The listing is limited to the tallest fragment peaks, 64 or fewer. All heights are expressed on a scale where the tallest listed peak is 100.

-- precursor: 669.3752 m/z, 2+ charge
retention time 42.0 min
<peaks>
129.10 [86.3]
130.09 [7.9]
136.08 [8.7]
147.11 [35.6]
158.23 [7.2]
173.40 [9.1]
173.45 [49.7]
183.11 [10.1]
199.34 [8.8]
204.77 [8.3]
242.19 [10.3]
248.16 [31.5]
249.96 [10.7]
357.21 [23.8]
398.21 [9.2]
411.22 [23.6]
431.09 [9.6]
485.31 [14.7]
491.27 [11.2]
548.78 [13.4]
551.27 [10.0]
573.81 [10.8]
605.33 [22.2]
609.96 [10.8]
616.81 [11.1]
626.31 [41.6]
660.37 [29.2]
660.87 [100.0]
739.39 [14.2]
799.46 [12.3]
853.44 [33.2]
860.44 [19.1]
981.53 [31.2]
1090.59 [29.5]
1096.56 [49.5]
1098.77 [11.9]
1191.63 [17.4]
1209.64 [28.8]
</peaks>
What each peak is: y1 +K = 147.11, y2 +T = 248.16, y3 +Y = 411.22, y5 +SQ = 626.31, y6 +I = 739.39, y7 +N = 853.44, y8 +K = 981.53, y8 2+ = 491.27, y9 +D = 1096.56, y9 2+ = 548.78, y10 +L = 1209.64, y10 2+ = 605.33, b2 +KL = 242.19, b3 +D = 357.21, b4 +K = 485.31, b7 +NIS = 799.46, b9 +QY = 1090.59, b10 +T = 1191.63, y1-H2O = 129.10, y1-NH3 = 130.09, p-H2O 2+ = 660.37, p-NH3 2+ = 660.87, Y immonium = 136.08
Leading candidate: KLDKNISQYTK (99%)
Calculated monoisotopic mass: 1336.7351 Da | Precursor mass error: +0.6 ppm | Cleavages seen: 10 of 10 | Measured neutral mass: 1336.736 Da

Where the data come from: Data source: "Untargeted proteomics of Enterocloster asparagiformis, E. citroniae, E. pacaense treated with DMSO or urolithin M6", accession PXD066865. Sample details: material: cell lysate; treatment: vehicle (DMSO); time: 4 h. enzyme=trypsin. Instrument used: Orbitrap Fusion.